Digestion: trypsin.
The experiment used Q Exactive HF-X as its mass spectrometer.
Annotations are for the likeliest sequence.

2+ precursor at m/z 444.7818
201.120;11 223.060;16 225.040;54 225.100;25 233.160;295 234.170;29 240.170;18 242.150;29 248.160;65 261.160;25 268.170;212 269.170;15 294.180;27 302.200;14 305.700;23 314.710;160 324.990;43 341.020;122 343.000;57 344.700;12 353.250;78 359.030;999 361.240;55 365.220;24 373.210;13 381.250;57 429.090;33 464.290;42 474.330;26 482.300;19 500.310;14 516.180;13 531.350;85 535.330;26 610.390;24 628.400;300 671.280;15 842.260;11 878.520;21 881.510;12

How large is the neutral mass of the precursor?
887.549 Da, which is the difference m/z − 1.00728 multiplied by 2.

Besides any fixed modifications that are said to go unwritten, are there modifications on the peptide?
Nope.

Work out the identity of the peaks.
248.16 → y2
361.24 → y3
474.33 → y4
531.35 → y5
628.40 → y6
314.71 → y6++
261.16 → b2
610.39 → y6-H2O
305.70 → y6-H2O++
381.25 → internal LPGL
482.30 → internal PGLLT

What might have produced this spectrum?
FLPGLLTK (99%)

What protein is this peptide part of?
Liver carboxylesterase 1F (Ces1f, Q64573), residues 251 to 258.

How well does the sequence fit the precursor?
The mass error is +1.1 ppm, as the calculated m/z is 444.7813.

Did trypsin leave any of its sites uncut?
Count: 0.